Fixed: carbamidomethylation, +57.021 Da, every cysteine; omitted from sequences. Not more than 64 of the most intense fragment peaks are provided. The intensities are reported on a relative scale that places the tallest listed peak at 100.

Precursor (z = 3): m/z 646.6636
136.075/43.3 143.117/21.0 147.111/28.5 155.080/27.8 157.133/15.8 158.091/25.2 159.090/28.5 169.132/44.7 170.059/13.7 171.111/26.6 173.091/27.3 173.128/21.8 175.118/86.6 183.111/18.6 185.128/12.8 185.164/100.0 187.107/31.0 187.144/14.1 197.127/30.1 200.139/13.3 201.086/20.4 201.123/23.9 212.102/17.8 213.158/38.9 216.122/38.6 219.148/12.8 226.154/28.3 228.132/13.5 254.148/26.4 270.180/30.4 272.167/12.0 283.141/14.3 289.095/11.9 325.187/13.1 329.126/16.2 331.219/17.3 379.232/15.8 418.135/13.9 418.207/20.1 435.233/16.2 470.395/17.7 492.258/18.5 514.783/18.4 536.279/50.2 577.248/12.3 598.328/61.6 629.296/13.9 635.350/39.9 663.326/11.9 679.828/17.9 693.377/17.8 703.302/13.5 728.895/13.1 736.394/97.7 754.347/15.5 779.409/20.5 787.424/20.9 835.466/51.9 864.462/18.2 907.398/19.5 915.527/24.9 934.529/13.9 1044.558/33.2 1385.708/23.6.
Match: VSCQEVFGPVVTVTPYR
Probability: 99%
PTMs: only the fixed ones; Formula: C87H136N22O26S; Precursor mass error: -1.4 ppm; Share of listed intensity explained: 35%; Cleavages seen: 10 of 16; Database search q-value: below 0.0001; Taxon: Nitrospira moscoviensis; Measured neutral mass: 1936.969 Da; Order not shown by the fragments: V1-S2, C3-V6, F7-G8, P15-Y16
Identified fragments:
175.118,y1
435.233,y3
536.279,y4
635.350,y5
736.394,y6
835.466,y7
934.529,y8
187.107,b2
703.302,b6
907.398,b8
158.091,y1-NH3
418.207,y3-NH3
787.424,y14-H2O++
329.126,b3-H2O
254.148,internal GPV
418.135,internal CQE
136.075,imm. Y

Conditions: The sample derives from Nitrospira moscoviensis. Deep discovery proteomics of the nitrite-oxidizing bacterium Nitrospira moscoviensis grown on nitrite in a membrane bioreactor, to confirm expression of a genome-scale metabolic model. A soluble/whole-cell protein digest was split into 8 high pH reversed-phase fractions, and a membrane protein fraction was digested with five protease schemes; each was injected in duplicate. Sample conditions: run type: fraction series; strain: M-1; genome: NZ_CP011801.1; material: cells; medium: NOB mineral salts medium with nitrite; setting: membrane bioreactor, steady state; extract: soluble protein fraction, high pH reversed-phase fractionated; fraction: high pH fraction 6. Proteolytic enzyme: trypsin. Tandem mass spectra were obtained on Q Exactive.